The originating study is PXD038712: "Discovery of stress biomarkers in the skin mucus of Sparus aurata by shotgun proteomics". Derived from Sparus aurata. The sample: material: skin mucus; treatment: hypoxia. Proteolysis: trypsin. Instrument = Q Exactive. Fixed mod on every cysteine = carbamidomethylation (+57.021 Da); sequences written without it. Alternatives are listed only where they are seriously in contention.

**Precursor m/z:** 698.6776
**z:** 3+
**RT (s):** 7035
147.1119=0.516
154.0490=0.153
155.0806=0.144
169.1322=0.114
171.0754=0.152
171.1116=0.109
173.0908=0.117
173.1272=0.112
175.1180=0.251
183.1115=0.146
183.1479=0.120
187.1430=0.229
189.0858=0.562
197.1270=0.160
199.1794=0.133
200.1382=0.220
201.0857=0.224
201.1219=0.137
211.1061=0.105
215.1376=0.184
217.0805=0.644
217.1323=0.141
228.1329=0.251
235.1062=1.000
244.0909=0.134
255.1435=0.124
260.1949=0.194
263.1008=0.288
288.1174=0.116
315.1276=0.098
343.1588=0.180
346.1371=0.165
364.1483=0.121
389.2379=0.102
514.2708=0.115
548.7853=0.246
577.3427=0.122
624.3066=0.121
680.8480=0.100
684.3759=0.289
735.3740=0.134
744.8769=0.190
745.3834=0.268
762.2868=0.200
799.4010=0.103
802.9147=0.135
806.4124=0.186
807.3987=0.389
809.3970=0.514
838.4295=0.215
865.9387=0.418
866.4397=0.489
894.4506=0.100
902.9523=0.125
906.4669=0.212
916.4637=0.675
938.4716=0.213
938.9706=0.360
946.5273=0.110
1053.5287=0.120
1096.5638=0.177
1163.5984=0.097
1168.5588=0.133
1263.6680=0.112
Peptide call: DFTLEQLREYDGLQNPR
Confidence in the match: 99%
Theoretical neutral mass: 2093.0178 Da | Precursor error: -3.2 ppm | Matched intensity: 37% | Bond coverage: 10 of 16 | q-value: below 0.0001 | Measured neutral mass: 2093.011 Da | Residues whose order the peaks leave open: D1-F2, R8-Y10, G12-L13, Q14-P16
Peak annotations:
| m/z | ion |
|---|---|
| 235.1062 | a2 |
| 916.4637 | y15^2 |
| 809.3970 | y13^2 |
| 866.4397 | y14^2 13C |
| 865.9387 | y14^2 |
| 684.3759 | y6 |
| 263.1008 | b2 |
| 745.3834 | y12^2 13C |
| 175.1180 | y1 |
| 744.8769 | y12^2 |
| 346.1371 | b3-H2O |
| 255.1435 | y2-NH3 |
| 364.1483 | b3 |
| 624.3066 | y10^2 |
| 514.2708 | y4 |
| 799.4010 | y7 |
| 680.8480 | y11^2 |